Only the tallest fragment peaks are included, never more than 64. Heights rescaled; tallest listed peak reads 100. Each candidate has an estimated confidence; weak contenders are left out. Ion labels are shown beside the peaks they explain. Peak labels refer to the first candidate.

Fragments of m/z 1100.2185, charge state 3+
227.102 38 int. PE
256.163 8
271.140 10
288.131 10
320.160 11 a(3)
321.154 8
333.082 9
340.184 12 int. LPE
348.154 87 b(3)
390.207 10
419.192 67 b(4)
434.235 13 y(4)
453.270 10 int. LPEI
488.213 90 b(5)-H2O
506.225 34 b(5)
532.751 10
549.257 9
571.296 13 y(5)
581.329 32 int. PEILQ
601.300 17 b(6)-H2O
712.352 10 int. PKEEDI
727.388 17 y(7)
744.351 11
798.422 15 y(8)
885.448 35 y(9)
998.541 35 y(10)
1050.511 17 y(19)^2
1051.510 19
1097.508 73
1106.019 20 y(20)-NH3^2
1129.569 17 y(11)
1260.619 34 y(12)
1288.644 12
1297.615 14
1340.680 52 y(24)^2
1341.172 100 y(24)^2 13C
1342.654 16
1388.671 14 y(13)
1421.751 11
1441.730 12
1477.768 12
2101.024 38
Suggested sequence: [Acetyl]-SAFASLPEILQPKEEDIQMMLSAGVHTGTR (probable)
Mods: acetylation on the N-terminus; Calculated mass: 3297.6373 Da; Share of listed intensity explained: 73%; Backbone bonds with an ion: 14 of 29; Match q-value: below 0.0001; Source protein: 40S ribosomal protein SA (PTTT1_LOCUS25062, A0A8J9T479); Protein positions: 2-31; Taxon: Phaeodactylum tricornutum; Observed mass: 3297.634 Da; Stretches of unproven order: S1-F3, P7-Q11, P12-I17, G24-V25, T27-R30

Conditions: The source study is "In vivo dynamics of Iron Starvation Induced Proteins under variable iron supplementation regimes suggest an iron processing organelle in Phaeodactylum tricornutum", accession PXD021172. The biological material was derived from Phaeodactylum tricornutum. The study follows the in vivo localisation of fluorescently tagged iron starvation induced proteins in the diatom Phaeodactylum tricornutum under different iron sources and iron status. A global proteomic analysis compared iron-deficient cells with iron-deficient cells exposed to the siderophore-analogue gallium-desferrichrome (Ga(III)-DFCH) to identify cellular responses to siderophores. The sample: material: cells. Digestion was done with trypsin. Acquired on Q Exactive Plus.